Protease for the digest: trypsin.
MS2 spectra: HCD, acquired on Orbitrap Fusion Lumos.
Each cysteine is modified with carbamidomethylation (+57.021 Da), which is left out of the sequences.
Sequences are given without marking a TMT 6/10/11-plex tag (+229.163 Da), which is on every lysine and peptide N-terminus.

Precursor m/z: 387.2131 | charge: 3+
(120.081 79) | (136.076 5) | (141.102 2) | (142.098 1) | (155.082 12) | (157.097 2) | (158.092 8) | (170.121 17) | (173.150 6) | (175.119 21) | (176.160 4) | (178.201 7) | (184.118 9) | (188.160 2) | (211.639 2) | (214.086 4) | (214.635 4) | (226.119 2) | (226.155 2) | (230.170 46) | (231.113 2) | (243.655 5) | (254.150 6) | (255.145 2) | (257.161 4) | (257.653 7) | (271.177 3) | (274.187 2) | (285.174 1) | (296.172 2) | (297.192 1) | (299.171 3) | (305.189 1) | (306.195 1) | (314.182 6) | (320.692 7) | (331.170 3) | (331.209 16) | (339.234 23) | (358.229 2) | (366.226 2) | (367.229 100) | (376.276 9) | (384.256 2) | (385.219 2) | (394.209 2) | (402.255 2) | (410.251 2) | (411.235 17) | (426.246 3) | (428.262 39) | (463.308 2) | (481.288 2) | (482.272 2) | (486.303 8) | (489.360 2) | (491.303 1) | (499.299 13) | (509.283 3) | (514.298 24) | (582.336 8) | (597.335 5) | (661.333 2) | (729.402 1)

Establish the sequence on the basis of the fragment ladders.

Charge 3+ and m/z 387.2131 put the neutral mass of the precursor at 1158.617 Da.

y ladder (C-terminus first), start = water + proton (19.018):
y1 175.119: +156.101 = R
y2 274.187: +99.068 = V
y3 331.209: +57.022 = G
y4 428.262: +97.053 = P
y5 499.299: +71.037 = A
Delta mass, final y ion to intact peptide (MH+): 660.33 = residues not identified by this step

The b series goes from the N-terminus, and its starting value is a proton (1.007):
b1 367.229: +366.222 = H with the terminal +229.16
b2 514.298: +147.069 = F
b3 661.333: +147.035 = M(+15.99)

The peptide matched here is HFM[Oxidation]APGVR; its mass is calculated as 1158.617 Da.

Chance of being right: 99%
Explained peaks: immonium F (120.081), int PG (155.082), int GV (157.097), y1-NH3 (158.092), y1 (175.119), b1++ (184.118), y4++ (214.635), int APG (226.119), whole tag (230.170), int PGV (254.150), y2-NH3 (257.161), b2++ (257.653), y2 (274.187), y3-NH3 (314.182), b3++ (331.170), y3 (331.209), a1 (339.234), b1 (367.229), y4-H2O (410.251), y4-NH3 (411.235), y4 (428.262), y5-NH3 (482.272), a2 (486.303), y5 (499.299), b2 (514.298), y6-CH4SO (582.336), b3-CH4SO (597.335), b3 (661.333), y7-CH4SO (729.402)